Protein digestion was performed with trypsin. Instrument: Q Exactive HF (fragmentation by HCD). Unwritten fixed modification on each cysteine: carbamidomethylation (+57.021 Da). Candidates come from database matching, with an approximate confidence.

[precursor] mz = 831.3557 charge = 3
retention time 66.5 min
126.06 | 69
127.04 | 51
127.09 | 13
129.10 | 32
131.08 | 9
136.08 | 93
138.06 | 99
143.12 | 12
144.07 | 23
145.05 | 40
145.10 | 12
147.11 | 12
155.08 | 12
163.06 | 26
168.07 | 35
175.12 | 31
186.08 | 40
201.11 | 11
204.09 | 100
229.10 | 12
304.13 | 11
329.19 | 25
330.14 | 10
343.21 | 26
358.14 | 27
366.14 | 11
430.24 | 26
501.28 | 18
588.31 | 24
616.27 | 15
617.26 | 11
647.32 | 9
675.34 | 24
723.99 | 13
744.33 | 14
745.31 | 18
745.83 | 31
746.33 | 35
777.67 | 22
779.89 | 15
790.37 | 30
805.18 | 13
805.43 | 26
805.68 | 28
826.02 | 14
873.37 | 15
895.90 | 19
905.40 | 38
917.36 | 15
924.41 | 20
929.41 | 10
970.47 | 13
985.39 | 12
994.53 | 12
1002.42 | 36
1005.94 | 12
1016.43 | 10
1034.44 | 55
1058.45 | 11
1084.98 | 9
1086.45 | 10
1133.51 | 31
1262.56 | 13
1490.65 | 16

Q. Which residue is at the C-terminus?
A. It is arginine (R).

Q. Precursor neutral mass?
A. Result 2491.045 Da; calc: (m/z − 1.00728) × 3.

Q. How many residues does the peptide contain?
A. The peptide has 23 residues.

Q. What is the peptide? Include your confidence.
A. NSQSEAQQEPMEVEDDSSASPAR
Confidence: 0.99

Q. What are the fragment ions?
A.
175.12 y1
343.21 y3
430.24 y4
501.28 y5
588.31 y6
675.34 y7
790.37 y8
905.40 y9
1034.44 y10
1133.51 y11
1262.56 y12
1490.65 y14
745.83 y14^2
330.14 b3
745.31 b7
873.37 b8
1002.42 b9
1016.43 y10-H2O
929.41 y17-H2O^2
985.39 b9-NH3
358.14 EPM internal
746.33 y14^2+i

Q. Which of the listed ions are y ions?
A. y1, y3, y4, y5, y6, y7, y8, y9, y10, y11, y12 and y14.

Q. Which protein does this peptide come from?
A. Ubiquitin conjugation factor E4 B (A0A8R2ALX6), residues 209 to 231.

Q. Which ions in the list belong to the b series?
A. b3, b7, b8 and b9.